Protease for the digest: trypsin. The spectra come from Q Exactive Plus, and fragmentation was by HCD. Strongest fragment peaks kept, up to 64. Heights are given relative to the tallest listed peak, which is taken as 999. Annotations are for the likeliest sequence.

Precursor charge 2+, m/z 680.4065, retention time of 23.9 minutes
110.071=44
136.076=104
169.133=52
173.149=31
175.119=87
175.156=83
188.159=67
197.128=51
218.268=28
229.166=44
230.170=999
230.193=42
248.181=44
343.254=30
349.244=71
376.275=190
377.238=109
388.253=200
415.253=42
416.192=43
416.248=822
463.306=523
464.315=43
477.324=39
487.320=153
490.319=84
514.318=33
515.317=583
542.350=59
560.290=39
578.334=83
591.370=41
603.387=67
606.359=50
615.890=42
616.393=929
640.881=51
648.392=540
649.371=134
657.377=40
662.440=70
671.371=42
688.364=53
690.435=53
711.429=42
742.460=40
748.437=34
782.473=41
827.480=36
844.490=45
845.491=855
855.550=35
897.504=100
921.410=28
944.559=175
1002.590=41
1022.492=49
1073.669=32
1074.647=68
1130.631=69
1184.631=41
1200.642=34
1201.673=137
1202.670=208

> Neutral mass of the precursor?
It comes to 1358.798 Da, via (m/z − 1.00728) × 2.

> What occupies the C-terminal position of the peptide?
Lysine, written K.

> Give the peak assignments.
y1 = 376.275; y2 = 463.306; y3 = 578.334; y4 = 649.371; y5 = 748.437; y6 = 845.491; y7 = 944.559; b1 = 416.248; b2 = 515.317; b5 = 782.473; b6 = 897.504; y6-H2O = 827.480; a1 = 388.253; a2 = 487.320; int VP-CO = 169.133; int VP = 197.128; whole tag = 230.170

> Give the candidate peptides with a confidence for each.
(+229.16)-WVPVADSK(+229.16)
Reliability: confident, 99%

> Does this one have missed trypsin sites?
Missed cleavages: none.

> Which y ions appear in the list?
y1, y2, y3, y4, y5, y6 and y7.